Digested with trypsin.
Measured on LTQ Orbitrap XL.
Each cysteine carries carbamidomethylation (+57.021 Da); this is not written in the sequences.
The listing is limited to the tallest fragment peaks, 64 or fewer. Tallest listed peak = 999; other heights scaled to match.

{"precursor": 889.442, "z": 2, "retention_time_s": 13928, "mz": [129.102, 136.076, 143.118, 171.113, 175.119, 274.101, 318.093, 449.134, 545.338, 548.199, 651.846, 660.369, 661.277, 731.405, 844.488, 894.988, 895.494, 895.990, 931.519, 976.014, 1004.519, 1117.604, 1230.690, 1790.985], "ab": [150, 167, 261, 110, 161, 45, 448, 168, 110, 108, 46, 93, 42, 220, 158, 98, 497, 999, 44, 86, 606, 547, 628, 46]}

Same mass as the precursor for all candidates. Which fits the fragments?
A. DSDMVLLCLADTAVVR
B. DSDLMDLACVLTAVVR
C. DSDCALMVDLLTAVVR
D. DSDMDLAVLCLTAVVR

A, peptide DSDMVLLCLADTAVVR.

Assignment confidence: confident
Ions assigned: 175.119 -> y1 | 545.338 -> y5 | 660.369 -> y6 | 731.405 -> y7 | 844.488 -> y8 | 1004.519 -> y9 | 1117.604 -> y10 | 1230.690 -> y11 | 318.093 -> b3 | 449.134 -> b4 | 548.199 -> b5 | 143.118 -> internal AV-CO | 171.113 -> internal AV